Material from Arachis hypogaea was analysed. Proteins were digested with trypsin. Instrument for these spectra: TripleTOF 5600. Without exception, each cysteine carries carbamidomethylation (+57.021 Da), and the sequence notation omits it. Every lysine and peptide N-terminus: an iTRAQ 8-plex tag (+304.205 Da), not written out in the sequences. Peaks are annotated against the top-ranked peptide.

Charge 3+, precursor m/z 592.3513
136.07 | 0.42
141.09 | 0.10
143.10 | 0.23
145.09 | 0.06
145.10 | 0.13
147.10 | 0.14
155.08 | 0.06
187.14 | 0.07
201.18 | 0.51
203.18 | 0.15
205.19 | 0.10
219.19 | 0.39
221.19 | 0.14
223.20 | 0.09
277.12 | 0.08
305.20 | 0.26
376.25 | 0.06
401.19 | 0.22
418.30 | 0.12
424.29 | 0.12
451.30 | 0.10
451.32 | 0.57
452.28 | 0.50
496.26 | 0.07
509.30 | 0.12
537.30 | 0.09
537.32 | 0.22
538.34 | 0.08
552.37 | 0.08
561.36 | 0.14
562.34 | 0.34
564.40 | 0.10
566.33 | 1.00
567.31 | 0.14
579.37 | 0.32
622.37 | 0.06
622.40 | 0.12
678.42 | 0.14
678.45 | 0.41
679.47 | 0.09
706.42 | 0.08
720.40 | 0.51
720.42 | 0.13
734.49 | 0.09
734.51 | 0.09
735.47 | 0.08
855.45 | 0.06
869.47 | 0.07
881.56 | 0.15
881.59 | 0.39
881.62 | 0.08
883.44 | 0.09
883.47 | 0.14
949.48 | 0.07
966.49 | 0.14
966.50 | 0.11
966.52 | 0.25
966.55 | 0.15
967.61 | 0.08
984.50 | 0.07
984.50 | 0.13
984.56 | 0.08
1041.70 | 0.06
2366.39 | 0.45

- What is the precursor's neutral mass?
  1774.032 Da, which is the difference m/z − 1.00728 multiplied by 3.

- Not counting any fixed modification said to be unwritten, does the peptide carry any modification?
  No, none to report.

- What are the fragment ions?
  b2 (566.33); y1 (451.32); b4 (720.40); b1 (452.28); y3 (678.45); y2-NH3 (562.34); y2 (579.37); y2-H2O (561.36); b5 (883.47); b6 (984.50); a1 (424.29); b6-H2O (966.50)

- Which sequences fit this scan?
  - FNPGYTIVQK, probability 99%

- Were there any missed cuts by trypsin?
  No missed sites.